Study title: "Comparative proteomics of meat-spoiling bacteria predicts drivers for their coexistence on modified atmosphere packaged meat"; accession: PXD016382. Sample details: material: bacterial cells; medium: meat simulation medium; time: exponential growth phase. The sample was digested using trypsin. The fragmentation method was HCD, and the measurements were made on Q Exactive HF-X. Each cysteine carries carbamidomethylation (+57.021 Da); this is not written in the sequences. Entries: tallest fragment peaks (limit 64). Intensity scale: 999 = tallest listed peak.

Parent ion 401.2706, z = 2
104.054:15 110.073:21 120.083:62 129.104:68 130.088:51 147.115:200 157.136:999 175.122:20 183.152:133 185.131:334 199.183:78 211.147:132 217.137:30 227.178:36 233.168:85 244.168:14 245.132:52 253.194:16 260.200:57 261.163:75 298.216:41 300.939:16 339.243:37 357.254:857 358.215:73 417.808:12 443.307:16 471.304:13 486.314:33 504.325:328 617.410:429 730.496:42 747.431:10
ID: ALLFPIK (99%)
Calculated mass: 800.5160 Da
Mass error: +13.3 ppm
Backbone bonds with an ion: 6 of 6
Measured neutral mass: 800.527 Da
Peaks accounted for: y1 = 147.115 | y2 = 260.200 | y3 = 357.254 | y4 = 504.325 | y5 = 617.410 | y6 = 730.496 | b2 = 185.131 | b3 = 298.216 | y1-H2O = 129.104 | y1-NH3 = 130.088 | y3-H2O = 339.243 | y4-H2O = 486.314 | a2 = 157.136 | internal PI-CO = 183.152 | internal LL-CO = 199.183 | internal PI = 211.147 | internal FP-CO = 217.137 | internal LL = 227.178 | internal LF-CO = 233.168 | internal FP = 245.132 | internal LF = 261.163 | internal LFP = 358.215 | internal LLFP = 471.304 | imm. F = 120.083